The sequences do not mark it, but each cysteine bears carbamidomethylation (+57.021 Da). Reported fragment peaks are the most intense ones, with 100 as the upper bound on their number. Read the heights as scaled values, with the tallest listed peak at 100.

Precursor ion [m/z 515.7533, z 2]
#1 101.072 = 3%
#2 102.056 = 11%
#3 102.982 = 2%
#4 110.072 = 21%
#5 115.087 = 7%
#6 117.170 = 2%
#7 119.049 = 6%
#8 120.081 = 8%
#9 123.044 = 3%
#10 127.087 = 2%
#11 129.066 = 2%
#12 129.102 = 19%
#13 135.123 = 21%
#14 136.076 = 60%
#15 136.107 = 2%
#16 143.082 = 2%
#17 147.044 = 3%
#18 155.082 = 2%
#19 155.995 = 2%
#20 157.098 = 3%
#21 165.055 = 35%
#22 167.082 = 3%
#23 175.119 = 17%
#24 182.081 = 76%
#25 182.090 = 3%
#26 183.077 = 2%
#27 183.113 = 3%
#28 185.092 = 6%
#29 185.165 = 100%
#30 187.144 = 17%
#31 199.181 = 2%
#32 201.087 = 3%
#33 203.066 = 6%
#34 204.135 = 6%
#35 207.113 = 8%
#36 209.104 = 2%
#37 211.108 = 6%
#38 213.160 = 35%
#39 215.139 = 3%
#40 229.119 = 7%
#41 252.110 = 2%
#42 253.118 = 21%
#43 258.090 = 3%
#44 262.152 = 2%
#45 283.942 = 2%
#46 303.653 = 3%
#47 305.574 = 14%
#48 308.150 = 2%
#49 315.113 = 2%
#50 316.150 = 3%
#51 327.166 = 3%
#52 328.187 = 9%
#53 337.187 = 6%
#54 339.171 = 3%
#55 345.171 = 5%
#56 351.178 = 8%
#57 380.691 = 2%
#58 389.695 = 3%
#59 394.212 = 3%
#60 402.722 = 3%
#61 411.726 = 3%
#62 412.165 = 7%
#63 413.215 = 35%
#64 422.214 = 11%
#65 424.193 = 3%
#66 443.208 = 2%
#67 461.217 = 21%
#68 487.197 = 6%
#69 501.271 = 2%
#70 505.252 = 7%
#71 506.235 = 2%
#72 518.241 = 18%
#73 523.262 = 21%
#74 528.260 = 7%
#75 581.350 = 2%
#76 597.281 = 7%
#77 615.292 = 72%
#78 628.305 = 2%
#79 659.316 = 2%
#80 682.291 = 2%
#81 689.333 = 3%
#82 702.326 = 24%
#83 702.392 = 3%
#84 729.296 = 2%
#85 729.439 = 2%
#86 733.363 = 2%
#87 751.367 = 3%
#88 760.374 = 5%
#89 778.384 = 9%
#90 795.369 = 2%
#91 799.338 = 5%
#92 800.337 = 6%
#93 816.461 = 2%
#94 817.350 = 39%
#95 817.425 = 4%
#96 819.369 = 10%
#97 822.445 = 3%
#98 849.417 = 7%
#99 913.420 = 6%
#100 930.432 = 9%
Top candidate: VLDSPGPCGK at M+1 (0.90)
Mods: only the fixed ones | Formula: C43H72N12O15S | Observed mass: 1029.492 Da (M+1 peak)
Ions assigned: 129.102 is y1-H2O; 185.165 is a2; 204.135 is y2; 213.160 is b2; 308.150 is y6++; 315.113 is int(GPC); 316.150 is int(LDS); 328.187 is b3; 412.165 is int(PGPC); 443.208 is y4-H2O; 461.217 is y4; 518.241 is y5; 615.292 is y6; 702.326 is y7; 799.338 is y8-H2O; 800.337 is y8-H2O isotope; 817.350 is y8; 930.432 is y9

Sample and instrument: The sample comes from Mus musculus. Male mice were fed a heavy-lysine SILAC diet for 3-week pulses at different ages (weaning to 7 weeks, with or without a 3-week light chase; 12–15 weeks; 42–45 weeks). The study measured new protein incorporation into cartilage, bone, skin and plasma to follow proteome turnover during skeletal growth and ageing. Sample conditions: treatment: pulsed SILAC heavy lysine diet. For digestion, trypsin was used. Fragmentation was carried out by HCD.